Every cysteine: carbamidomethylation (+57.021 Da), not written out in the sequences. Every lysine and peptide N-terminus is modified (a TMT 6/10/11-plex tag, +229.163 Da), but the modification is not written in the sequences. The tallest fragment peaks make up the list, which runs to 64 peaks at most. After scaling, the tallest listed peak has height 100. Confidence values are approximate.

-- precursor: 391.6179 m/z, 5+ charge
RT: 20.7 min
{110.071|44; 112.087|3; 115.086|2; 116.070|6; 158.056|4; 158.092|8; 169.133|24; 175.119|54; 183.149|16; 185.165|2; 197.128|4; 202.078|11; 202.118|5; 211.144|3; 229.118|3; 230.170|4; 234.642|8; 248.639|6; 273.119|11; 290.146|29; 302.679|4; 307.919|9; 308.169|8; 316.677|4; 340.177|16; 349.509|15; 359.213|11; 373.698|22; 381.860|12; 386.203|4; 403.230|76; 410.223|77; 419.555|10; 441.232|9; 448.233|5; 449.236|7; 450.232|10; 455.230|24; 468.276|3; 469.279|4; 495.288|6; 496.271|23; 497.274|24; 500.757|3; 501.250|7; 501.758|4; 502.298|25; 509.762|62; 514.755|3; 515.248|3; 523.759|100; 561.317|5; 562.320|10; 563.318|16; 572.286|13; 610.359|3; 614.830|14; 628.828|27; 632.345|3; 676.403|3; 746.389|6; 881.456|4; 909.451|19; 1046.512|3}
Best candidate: HGAHNYHPLPVVLDR - 99%
Modified residues: only the fixed ones
Formula: C86[13C]4H137N26[15N]O22
Share of listed intensity explained: 61%
Bond coverage: 11 of 14
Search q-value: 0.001
Protein match: ornithine aminotransferase (rocD, A0AAD0YWK2)
Protein positions: 20-34
Residues the ladder does not order: H1-A3, P10-V11
Annotation:
  110.071 H immonium
  112.087 R-NH3 immonium
  158.092 y1-NH3
  169.133 internal PV-CO
  175.119 y1
  183.149 internal PL-CO
  197.128 internal PV
  202.118 y3^2
  211.144 internal PL
  229.118 internal LD
  230.170 whole tag
  273.119 y2-NH3
  290.146 y2
  316.677 b4^2
  349.509 b7^3
  373.698 b5^2
  381.860 b8^3
  386.203 y3-NH3
  403.230 y3
  419.555 b9^3
  455.230 b6^2
  495.288 b3
  502.298 y4
  514.755 b7-H2O^2
  515.248 b7-NH3^2
  523.759 b7^2
  572.286 b8^2
  628.828 b9^2
  632.345 b4
  746.389 b5
  881.456 a6
  909.451 b6
  1046.512 b7

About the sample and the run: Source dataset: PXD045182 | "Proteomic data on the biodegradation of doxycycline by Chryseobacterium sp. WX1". The sample analysed here came from Chryseobacterium sp. P567. Recorded for this sample: strain: WX1; material: cells; time: 24 h; medium: doxycycline degradation medium. The protease used was trypsin. The instrument in this experiment was Orbitrap Exploris 480; ions were fragmented by HCD.